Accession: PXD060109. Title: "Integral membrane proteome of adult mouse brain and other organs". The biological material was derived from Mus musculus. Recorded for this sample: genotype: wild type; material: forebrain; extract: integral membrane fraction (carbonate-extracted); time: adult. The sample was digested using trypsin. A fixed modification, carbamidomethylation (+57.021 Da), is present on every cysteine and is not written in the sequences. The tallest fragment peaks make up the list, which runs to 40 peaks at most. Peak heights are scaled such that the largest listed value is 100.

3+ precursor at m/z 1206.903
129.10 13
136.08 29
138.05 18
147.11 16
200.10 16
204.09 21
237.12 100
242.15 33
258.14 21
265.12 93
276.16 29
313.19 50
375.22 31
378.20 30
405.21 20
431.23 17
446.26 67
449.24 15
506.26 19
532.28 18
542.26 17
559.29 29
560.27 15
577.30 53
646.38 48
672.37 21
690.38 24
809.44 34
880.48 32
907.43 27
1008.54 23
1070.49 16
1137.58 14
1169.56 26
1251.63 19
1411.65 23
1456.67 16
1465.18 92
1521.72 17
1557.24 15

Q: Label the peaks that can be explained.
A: y1 at 147.11, y2 at 276.16, y3 at 375.22, y4 at 446.26, y6 at 646.38, y7 at 809.44, y8 at 880.48, y9 at 1008.54, y10 at 1137.58, y11 at 1251.63, y12 at 1411.65, y26^2+ at 1557.24, b2 at 265.12, b3 at 378.20, b4 at 506.26, b5 at 577.30, b6 at 690.38, y1-H2O at 129.10, y2-H2O at 258.14, b5-H2O at 559.29, b5-NH3 at 560.27, b6-H2O at 672.37, a2 at 237.12, int. QA at 200.10, int. LQ at 242.15, int. LQA at 313.19, int. YLQ at 405.21, int. FDRL at 532.28, Y immonium at 136.08

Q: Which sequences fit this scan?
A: TYLQALPYFDRLDYVSMMCNEQAYSIAVEK
Confidence: 0.99

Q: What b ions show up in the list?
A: b2, b3, b4, b5 and b6.